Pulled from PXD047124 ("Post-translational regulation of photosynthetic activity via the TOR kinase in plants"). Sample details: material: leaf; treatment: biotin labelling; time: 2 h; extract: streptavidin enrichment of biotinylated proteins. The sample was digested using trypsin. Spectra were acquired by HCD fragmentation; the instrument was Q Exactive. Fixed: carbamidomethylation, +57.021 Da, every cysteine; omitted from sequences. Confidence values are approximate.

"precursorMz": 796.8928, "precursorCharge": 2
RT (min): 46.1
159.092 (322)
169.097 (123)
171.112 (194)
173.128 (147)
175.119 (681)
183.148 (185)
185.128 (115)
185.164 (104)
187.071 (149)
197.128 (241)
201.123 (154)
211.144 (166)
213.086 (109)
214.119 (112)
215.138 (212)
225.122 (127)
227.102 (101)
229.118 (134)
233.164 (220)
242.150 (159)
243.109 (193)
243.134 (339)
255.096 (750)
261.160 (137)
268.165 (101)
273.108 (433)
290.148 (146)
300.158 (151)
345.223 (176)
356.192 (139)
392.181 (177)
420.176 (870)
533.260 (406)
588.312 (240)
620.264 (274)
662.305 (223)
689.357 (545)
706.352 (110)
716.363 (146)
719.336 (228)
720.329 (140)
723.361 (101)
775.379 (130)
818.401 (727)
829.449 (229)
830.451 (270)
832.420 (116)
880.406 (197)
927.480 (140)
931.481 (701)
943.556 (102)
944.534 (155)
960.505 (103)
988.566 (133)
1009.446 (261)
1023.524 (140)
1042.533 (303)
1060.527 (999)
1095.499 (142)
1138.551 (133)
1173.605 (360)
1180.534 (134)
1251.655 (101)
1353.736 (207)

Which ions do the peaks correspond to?
171.112,internal AV
175.119,y1
187.071,internal DA
215.138,internal LE-CO
225.122,internal LE-H2O
233.164,internal FL-CO
243.134,internal LE
255.096,b2-H2O
261.160,internal FL
273.108,b2
345.223,y3
392.181,a3
420.176,b3
533.260,b4
588.312,y5
662.305,b5
689.357,y6
716.363,y12-H2O++
775.379,b6
818.401,y7
931.481,y8
1060.527,y9
1173.605,y10

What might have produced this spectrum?
(+42.01)-TEFLELETQDAVR [99%]